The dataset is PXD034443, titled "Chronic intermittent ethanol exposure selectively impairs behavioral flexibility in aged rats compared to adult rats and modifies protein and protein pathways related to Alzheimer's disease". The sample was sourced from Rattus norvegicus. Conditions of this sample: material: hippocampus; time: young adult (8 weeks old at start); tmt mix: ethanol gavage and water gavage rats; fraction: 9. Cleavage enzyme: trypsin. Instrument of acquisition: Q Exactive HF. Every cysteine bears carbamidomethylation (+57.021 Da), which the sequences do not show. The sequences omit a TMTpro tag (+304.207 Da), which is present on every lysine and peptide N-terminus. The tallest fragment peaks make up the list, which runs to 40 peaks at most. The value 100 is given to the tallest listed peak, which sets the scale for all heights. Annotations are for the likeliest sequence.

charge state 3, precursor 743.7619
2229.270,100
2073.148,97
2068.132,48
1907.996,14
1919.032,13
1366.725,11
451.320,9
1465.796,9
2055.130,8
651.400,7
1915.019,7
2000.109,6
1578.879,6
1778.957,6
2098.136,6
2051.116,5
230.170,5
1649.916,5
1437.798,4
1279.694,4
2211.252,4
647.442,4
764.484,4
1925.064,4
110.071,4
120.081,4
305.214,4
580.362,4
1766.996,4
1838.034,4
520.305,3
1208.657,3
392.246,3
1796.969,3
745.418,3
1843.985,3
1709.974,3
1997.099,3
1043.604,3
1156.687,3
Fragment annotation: no assignments
Best hit: unassigned
Observed mass: 2228.264 Da